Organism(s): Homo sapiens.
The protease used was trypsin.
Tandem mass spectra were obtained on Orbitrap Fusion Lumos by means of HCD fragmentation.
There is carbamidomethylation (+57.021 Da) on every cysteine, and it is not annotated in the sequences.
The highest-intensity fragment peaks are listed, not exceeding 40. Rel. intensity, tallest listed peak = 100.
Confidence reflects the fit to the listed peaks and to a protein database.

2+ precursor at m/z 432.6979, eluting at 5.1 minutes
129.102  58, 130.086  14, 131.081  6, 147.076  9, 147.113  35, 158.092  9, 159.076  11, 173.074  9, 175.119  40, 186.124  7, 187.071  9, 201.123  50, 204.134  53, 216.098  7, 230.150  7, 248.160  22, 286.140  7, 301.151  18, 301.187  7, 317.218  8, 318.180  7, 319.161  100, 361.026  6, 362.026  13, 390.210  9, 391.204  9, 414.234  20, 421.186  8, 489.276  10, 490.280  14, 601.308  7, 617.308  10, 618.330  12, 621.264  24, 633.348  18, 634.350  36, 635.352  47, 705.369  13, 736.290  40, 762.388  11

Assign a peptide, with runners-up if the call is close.
KDAEMDR
Confidence in the match: 0.98

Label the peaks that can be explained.
y1: 175.119
y3: 421.186
y5: 621.264
y6: 736.290
y1-NH3: 158.092

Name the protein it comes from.
Nuclear cap-binding protein subunit 1 (NCBP1, Q09161), residues 188 to 194.